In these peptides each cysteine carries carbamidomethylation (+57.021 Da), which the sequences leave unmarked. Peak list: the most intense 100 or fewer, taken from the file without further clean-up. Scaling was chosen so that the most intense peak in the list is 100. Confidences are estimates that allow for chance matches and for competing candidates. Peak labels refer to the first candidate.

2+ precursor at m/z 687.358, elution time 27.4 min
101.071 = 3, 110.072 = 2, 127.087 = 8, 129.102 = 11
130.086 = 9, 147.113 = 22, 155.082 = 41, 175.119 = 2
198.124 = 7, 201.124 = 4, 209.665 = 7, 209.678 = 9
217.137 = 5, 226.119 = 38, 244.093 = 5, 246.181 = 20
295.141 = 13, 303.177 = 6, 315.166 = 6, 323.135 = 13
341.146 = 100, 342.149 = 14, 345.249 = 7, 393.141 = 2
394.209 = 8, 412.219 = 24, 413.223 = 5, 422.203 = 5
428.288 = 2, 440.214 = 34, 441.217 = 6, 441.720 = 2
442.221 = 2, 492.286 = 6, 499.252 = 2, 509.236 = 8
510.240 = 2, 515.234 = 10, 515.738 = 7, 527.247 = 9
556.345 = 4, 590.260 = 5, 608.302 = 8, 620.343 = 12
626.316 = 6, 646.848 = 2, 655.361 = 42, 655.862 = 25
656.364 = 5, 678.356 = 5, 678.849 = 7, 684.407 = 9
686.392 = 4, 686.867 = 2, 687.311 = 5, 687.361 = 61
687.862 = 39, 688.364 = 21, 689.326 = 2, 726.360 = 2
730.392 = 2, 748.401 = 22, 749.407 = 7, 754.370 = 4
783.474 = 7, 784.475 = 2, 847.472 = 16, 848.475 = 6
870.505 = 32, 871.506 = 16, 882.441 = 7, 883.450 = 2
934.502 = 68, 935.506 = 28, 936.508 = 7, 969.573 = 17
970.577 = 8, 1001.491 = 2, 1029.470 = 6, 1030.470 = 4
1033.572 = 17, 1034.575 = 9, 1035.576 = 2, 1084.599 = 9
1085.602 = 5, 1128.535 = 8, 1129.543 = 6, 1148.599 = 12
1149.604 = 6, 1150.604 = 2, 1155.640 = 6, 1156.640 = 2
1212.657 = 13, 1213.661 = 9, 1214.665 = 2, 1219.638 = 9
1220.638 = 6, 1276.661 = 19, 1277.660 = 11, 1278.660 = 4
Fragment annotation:
101.071: immonium Q
127.087: a2
129.102: y1-H2O
130.086: y1-NH3
147.113: y1
155.082: b2
198.124: a3
226.119: b3
244.093: internal GAD
246.181: y2
315.166: internal SVQ
323.135: b4-H2O
341.146: b4
342.149: b4 M+1
345.249: y3
412.219: a5
413.223: a5 M+1
422.203: b5-H2O
428.288: y4-CH4SO
440.214: b5
441.217: b5 M+1
442.221: b5 M+2
492.286: y4
499.252: a6
509.236: b6-H2O
510.240: b6-H2O M+1
527.247: b6
556.345: y5-CH4SO
608.302: b7-H2O
620.343: y5
626.316: b7
655.361: parent-CH4SO^2
655.862: parent-CH4SO^2 M+1
656.364: parent-CH4SO^2 M+2
678.356: parent-H2O^2
678.849: parent-NH3^2
684.407: y6-CH4SO
687.361: parent^2
687.862: parent^2 M+1
688.364: parent^2 M+2
748.401: y6
749.407: y6 M+1
754.370: b8
783.474: y7-CH4SO
784.475: y7-CH4SO M+1
847.472: y7
848.475: y7 M+1
870.505: y8-CH4SO
871.506: y8-CH4SO M+1
934.502: y8
935.506: y8 M+1
936.508: y8 M+2
969.573: y9-CH4SO
970.577: y9-CH4SO M+1
1029.470: b10
1030.470: b10 M+1
1033.572: y9
1034.575: y9 M+1
1035.576: y9 M+2
1084.599: y10-CH4SO
1085.602: y10-CH4SO M+1
1128.535: b11
1129.543: b11 M+1
1148.599: y10
1149.604: y10 M+1
1150.604: y10 M+2
1155.640: y11-CH4SO
1156.640: y11-CH4SO M+1
1212.657: y12-CH4SO
1213.661: y12-CH4SO M+1
1214.665: y12-CH4SO M+2
1219.638: y11
1220.638: y11 M+1
1276.661: y12
1277.660: y12 M+1
1278.660: y12 M+2
Proposed peptide: PGADVSVQQM(ox)VVK (99%)
Mods: oxidation on M10; Chemical formula: C58H100N16O20S; Theoretical neutral mass: 1372.7021 Da; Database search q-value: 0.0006; From protein: sn-glycerol-3-phosphate-binding periplasmic protein UgpB (ugpB, Q0K995); Protein's organism: Cupriavidus necator; Measured neutral mass: 1372.701 Da

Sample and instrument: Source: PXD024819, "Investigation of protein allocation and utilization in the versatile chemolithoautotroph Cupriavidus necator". The sample originates from Cupriavidus necator H16. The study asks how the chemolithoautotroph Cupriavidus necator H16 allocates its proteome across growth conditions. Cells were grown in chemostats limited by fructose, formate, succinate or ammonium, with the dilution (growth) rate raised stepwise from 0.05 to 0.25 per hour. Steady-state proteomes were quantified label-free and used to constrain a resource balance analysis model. Sample conditions: strain: H16 (DSM 428); genome: GCA_000009285.2; material: whole cells; setting: chemostat steady state; medium: minimal medium, ammonium limitation (fructose carbon source); dilution rate: 0.20 per hour. The protease used was trypsin. The instrument was Q Exactive HF, and the fragmentation method was HCD.